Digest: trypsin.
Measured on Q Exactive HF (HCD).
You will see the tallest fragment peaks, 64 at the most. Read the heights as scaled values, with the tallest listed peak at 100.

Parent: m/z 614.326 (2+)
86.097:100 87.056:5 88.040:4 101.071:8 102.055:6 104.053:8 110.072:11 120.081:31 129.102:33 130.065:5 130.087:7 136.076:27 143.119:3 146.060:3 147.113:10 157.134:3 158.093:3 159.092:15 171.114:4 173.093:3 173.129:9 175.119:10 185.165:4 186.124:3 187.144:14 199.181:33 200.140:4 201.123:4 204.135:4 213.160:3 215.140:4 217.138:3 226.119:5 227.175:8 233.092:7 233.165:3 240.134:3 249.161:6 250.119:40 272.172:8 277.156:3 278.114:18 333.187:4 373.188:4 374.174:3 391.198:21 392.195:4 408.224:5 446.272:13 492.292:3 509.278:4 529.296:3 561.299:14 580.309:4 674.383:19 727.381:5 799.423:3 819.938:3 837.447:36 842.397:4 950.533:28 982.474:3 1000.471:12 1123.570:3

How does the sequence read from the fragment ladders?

The precursor ion (m/z 614.326, charge 2+) has a neutral mass of 1226.637 Da.

y series, read from the C-terminus, beginning at water plus a proton (19.018):
y1 175.119: +156.101 = R
y3 333.187: +158.068 = a gap, perhaps A + S, or G + T
y4 446.272: +113.085 = L/I
y5 561.299: +115.027 = D
y6 674.383: +113.084 = L/I
y7 837.447: +163.064 = Y
y8 950.533: +113.086 = L/I
Step from the last y ion to MH+: 277.11 = a gap, perhaps N + Y

Stepping through the b ions from the N-terminus, beginning from a proton (1.007):
b2 278.114: +277.107 = a gap, perhaps N + Y
b3 391.198: +113.084 = L/I

That gives [277.107 Da]LYLDL[158.068 Da]R; these steps do not settle the rest. L = Leu or Ile.

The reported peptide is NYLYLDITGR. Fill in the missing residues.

277.107 Da is NY, whose residues add up to 277.106.
158.068 Da is TG, whose residues add up to 158.069.
Total: 1226.630 Da calculated, 1226.637 Da from the precursor.

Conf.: 90%
Fragment annotation:
86.097	Imm-L/I
250.119	a2
837.447	y7
950.533	y8
136.076	Imm-Y
391.198	b3
674.383	y6
278.114	b2
187.144	IT-CO internal
561.299	y5
446.272	y4
175.119	y1
249.161	YL-CO internal
87.056	a1
88.040	Imm-D
333.187	y3
373.188	b3-H2O
215.140	IT internal
277.156	YL internal
374.174	b3-NH3
158.093	y1-NH3